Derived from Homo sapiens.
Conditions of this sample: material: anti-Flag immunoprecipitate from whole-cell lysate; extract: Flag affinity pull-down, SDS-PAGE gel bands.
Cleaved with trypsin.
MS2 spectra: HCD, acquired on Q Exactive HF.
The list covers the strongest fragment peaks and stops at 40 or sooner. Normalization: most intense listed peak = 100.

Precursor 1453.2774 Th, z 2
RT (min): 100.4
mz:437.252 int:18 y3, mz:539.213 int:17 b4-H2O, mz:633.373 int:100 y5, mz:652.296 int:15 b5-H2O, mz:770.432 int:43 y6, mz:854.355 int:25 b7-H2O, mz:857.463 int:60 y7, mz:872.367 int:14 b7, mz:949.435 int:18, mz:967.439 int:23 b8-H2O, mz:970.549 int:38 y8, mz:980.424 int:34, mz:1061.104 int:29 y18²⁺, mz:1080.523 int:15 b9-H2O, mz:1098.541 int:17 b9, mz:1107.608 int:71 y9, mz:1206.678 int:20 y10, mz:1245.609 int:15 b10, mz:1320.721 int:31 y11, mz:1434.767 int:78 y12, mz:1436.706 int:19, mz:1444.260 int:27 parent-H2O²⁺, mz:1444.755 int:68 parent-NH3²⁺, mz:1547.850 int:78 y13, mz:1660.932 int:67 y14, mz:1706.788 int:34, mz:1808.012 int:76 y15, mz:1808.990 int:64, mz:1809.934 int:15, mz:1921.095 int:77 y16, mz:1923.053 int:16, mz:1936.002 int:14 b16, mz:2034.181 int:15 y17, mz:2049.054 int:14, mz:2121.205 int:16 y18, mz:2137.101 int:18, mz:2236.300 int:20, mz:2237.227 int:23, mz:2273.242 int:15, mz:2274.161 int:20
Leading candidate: EYYTLDSILFLLNNVHLSHPVYVR [very strong]
Modifications: none
Chemical formula: C137H205N33O37
Precursor mass error: +7.9 ppm
Matched intensity: 78%
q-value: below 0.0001
Protein match: Parafibromin (CDC73, Q6P1J9)
Species: Homo sapiens
Residues the ladder does not order: E1-D6, P20-V21, Y22-R24